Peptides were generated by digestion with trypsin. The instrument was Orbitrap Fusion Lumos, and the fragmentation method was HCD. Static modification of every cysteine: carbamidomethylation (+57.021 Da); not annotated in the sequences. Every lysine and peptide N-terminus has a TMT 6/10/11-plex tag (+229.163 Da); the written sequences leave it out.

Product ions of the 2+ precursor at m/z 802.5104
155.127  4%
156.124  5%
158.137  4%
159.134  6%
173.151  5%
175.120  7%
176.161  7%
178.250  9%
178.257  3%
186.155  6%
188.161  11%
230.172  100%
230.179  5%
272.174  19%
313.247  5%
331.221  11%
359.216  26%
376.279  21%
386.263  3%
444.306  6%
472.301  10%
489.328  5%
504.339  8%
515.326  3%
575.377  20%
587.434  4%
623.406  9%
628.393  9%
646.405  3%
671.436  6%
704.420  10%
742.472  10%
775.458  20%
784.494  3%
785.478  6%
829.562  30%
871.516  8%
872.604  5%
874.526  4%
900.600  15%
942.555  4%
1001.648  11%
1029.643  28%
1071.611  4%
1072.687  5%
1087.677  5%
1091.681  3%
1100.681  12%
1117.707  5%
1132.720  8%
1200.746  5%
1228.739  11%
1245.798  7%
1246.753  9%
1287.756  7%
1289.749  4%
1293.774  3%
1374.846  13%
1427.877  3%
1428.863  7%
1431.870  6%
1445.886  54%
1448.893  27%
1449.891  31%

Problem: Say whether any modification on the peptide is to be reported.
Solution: No modifications to list.

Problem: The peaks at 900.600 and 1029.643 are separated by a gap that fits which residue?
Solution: With a residue mass of 129.043, glutamate (E) matches the gap of 129.043.

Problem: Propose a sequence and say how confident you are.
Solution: ELKAEAQK [99%]

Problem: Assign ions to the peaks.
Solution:
230.172  intact tag
331.221  a1
359.216  b1
376.279  y1
444.306  a2
472.301  b2
504.339  y2
515.326  b5++
575.377  y3
623.406  y7++
671.436  int. LKAE
704.420  y4
775.458  y5
829.562  b3
872.604  a4
900.600  b4
1001.648  a5
1029.643  b5
1072.687  a6
1100.681  b6
1132.720  y6
1200.746  a7
1228.739  b7
1245.798  y7

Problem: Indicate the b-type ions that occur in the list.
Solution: b1, b2, b3, b4, b5, b6 and b7.

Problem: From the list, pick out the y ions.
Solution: y1, y2, y3, y4, y5, y6 and y7.

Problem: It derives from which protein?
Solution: Carbon monoxide dehydrogenase (Dhaf_2798, B8FXA3), residues 296 to 303.